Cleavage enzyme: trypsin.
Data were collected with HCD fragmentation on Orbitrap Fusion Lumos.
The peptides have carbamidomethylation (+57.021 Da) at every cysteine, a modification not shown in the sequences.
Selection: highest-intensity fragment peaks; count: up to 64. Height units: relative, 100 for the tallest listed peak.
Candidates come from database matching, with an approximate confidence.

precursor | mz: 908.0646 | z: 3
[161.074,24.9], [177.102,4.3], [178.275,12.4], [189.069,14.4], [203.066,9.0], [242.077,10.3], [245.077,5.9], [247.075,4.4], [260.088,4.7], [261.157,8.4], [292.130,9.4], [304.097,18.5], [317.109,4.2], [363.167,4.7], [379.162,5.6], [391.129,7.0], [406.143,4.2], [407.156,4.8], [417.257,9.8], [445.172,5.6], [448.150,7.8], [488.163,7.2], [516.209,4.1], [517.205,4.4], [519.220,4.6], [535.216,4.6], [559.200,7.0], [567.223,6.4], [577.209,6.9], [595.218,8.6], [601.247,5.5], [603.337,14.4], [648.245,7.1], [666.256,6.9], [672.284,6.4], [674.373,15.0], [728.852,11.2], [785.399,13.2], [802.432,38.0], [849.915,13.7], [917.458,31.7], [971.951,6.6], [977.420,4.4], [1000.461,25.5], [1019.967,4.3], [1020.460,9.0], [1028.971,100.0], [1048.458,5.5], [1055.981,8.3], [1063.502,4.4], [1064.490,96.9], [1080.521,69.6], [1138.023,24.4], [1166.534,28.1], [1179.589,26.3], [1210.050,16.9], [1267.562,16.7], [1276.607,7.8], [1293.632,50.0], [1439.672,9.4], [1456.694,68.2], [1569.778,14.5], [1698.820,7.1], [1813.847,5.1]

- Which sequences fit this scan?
  GMDSGFAGGEDEIYNVYDQAWRGGK
P(correct): 0.99
Alternative assignments: none close

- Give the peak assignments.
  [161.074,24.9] a2, [177.102,4.3] ?, [178.275,12.4] ?, [189.069,14.4] b2, [203.066,9.0] internal DS, [242.077,10.3] internal DSG-H2O, [245.077,5.9] internal ED, [247.075,4.4] internal MD, [260.088,4.7] internal DSG, [261.157,8.4] y3, [292.130,9.4] internal SGF, [304.097,18.5] b3, [317.109,4.2] ?, [363.167,4.7] internal SGFA, [379.162,5.6] ?, [391.129,7.0] b4, [406.143,4.2] ?, [407.156,4.8] internal YDQ, [417.257,9.8] y4, [445.172,5.6] ?, [448.150,7.8] b5, [488.163,7.2] ?, [516.209,4.1] ?, [517.205,4.4] ?, [519.220,4.6] ?, [535.216,4.6] ?, [559.200,7.0] ?, [567.223,6.4] a6, [577.209,6.9] b6-H2O, [595.218,8.6] b6, [601.247,5.5] ?, [603.337,14.4] y5, [648.245,7.1] b7-H2O, [666.256,6.9] b7, [672.284,6.4] ?, [674.373,15.0] y6, [728.852,11.2] y12++, [785.399,13.2] y13++, [802.432,38.0] y7, [849.915,13.7] y14++, [917.458,31.7] y8, [971.951,6.6] y16++, [977.420,4.4] ?, [1000.461,25.5] y17++, [1019.967,4.3] y18-H2O++, [1020.460,9.0] y18-NH3++, [1028.971,100.0] y18++, [1048.458,5.5] ?, [1055.981,8.3] y19-NH3++, [1063.502,4.4] y9-NH3, [1064.490,96.9] y19++, [1080.521,69.6] y9, [1138.023,24.4] y20++, [1166.534,28.1] y21++, [1179.589,26.3] y10, [1210.050,16.9] y22++, [1267.562,16.7] y23++, [1276.607,7.8] y11-NH3, [1293.632,50.0] y11, [1439.672,9.4] y12-NH3, [1456.694,68.2] y12, [1569.778,14.5] y13, [1698.820,7.1] y14, [1813.847,5.1] y15